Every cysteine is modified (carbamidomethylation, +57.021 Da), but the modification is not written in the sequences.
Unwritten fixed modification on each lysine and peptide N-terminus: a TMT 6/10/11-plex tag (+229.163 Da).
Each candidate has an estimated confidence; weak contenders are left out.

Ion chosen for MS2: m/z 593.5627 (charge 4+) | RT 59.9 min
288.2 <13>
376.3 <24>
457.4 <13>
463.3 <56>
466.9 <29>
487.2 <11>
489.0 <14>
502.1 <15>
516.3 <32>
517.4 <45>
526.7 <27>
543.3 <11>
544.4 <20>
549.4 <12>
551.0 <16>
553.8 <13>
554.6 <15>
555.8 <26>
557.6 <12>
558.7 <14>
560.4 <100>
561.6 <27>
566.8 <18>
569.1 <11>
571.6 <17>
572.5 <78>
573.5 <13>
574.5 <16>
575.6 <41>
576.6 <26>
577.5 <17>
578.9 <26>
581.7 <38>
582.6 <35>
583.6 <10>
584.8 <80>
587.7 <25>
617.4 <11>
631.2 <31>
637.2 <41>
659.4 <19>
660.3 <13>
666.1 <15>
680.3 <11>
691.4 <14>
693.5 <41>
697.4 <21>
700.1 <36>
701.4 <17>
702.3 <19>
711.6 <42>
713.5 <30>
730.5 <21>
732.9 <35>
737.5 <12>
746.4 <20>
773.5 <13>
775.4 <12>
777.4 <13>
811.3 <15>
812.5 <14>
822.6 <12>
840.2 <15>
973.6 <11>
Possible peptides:
1. GISPEIFHSSHQETESK	confident
Modified residues: only the fixed ones | Monoisotopic mass: 2370.2221 Da | Error: -0.2 ppm | Bonds covered: 10 of 16 | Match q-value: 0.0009 | Protein: Coiled-coil domain-containing protein 66 (CCDC66, A2RUB6) | Location: 755-771 | Species: Homo sapiens | Order not shown by the fragments: G1-S3, P4-E5, S9-H11, T14-E15
Annotation: 376.3 y1+ | 463.3 y2+ | 487.2 b3+ | 516.3 y11+++ | 517.4 b12+++ | 555.8 b8++ | 560.4 b13+++ | 637.2 b15+++ | 693.5 y4+ | 700.1 y10++ | 711.6 b11++ | 713.5 b5+ | 773.5 y11++ | 775.4 b12++ | 822.6 y5+ | 840.2 b13++ | 973.6 b7+

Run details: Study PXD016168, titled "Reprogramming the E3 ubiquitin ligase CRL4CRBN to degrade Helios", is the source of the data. The sample was sourced from Homo sapiens. Sample details: run type: fraction series; strain: Jurkat; material: cells; health: T-cell acute lymphoblastic leukemia cell line; time: 4 hours; tmt channels: vehicle (DMSO) x3, ALV1 1 µM, ALV2 1 µM; fraction: 18. Protein cleavage by trypsin. The instrument was Orbitrap Fusion Lumos, and the fragmentation method was CID. The fragment scans are low resolution (about ±0.5 m/z).